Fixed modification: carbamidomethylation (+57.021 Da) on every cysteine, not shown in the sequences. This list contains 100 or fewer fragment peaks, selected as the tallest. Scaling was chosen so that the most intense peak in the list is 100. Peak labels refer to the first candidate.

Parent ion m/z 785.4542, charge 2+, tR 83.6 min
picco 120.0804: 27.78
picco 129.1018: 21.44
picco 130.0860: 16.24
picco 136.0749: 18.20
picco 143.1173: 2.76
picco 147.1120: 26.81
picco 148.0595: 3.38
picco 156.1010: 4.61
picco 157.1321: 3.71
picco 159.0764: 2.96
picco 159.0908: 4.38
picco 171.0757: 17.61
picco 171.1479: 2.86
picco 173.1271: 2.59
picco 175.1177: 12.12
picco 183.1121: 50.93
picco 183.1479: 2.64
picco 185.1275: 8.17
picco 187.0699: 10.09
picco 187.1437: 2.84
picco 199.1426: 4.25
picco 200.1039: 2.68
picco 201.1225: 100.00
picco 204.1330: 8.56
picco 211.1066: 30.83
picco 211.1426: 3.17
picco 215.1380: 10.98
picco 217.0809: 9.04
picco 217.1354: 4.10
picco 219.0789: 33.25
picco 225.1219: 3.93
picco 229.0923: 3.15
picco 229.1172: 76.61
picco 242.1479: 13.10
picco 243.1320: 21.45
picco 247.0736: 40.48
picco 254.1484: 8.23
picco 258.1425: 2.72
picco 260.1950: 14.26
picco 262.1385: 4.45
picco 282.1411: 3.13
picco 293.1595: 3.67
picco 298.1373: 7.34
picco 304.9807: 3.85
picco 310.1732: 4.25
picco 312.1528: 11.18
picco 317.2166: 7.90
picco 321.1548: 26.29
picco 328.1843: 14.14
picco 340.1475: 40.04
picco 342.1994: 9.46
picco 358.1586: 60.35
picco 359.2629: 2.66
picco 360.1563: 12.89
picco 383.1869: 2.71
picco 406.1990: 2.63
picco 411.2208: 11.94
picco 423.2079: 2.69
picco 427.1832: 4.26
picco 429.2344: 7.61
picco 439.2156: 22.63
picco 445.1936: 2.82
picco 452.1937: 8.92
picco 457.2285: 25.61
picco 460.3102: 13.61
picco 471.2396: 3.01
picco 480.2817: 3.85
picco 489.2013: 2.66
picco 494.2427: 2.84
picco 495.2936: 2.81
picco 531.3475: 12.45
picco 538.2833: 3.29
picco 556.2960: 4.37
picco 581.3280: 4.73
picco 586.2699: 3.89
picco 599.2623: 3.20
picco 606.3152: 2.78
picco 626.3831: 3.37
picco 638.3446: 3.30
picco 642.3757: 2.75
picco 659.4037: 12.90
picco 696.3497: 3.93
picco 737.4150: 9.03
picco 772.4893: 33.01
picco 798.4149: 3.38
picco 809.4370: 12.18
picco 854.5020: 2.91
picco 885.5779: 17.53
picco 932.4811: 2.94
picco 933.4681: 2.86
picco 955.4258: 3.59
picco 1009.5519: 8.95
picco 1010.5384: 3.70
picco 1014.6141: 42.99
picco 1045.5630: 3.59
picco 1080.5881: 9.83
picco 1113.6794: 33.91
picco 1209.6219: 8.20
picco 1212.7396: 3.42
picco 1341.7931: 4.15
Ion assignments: {"147.1120": "y_1 +K", "260.1950": "y_2 +I", "359.2629": "y_3 +V", "460.3102": "y_4 +T", "531.3475": "y_5 +A", "659.4037": "y_6 +Q", "772.4893": "y_7 +I", "885.5779": "y_8 +I", "1014.6141": "y_9 +E", "1113.6794": "y_10 +V", "1212.7396": "y_11 +V", "1341.7931": "y_12 +E", "229.1172": "b_2 +EV", "358.1586": "b_3 +E", "457.2285": "b_4 +V", "556.2960": "b_5 +V", "798.4149": "b_7 +EI", "129.1018": "y_1-H2O", "130.0860": "y_1-NH3", "642.3757": "y_6-NH3", "211.1066": "b_2-H2O", "340.1475": "b_3-H2O", "439.2156": "b_4-H2O", "538.2833": "b_5-H2O", "201.1225": "a_2", "429.2344": "a_4", "171.1479": "internal-VV-CO", "199.1426": "internal-VV", "200.1039": "internal-QA", "215.1380": "internal-EI-CO", "225.1219": "internal-EI-H2O", "242.1479": "internal-IQ", "243.1320": "internal-EI", "310.1732": "internal-VEV-H2O", "328.1843": "internal-VEV", "342.1994": "internal-VEI"}
Peptide: EVEVVEIIQATVIK
Estimated probability: 0.99
Mods: none
Share of listed intensity explained: 58%
Bond coverage: 12 of 13
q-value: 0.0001
Species: Mus musculus
Residues the ladder does not order: E1-V2

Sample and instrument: This sample is of Mus musculus origin. The protein sample was treated with trypsin for digestion. Instrument: Q Exactive HF; fragmentation: HCD.